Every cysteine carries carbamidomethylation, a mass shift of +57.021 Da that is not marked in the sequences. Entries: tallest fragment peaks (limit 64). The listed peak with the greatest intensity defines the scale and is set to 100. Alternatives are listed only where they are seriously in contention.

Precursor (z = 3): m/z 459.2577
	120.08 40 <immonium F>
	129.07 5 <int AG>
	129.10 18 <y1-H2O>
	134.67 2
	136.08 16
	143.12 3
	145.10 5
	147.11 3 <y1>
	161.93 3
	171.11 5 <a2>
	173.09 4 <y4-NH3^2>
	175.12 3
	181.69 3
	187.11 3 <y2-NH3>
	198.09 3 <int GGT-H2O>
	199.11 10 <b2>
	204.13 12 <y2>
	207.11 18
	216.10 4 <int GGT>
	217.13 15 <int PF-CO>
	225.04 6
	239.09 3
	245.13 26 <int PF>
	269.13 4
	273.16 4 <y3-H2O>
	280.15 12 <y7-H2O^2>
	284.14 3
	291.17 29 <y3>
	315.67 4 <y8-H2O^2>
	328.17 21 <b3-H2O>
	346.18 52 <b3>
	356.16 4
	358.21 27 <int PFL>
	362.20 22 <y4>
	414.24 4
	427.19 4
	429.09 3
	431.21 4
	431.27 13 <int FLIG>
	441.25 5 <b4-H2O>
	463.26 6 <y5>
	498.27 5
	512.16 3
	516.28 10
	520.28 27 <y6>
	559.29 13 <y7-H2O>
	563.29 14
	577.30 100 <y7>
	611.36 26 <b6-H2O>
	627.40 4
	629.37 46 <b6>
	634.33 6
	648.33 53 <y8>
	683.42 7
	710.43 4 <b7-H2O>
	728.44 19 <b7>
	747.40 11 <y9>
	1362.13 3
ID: TPFLIGVAGGTASGK
Probability correct: 0.75
Other possibilities: TPFLGIVAGGTASGK, probability 0.25
Neutral mass: 1374.751 Da

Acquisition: The study covers Spodoptera frugiperda and Trichoplusia ni. Experimental condition: strain: High Five; material: cells; extract: tryptic peptides, high pH reversed-phase prefractionated; method: MaxQuant Andromeda peak list, HCD FTMS. enzyme=trypsin. Fragment peaks have been charge-reduced to 1+ wherever their charge could be determined.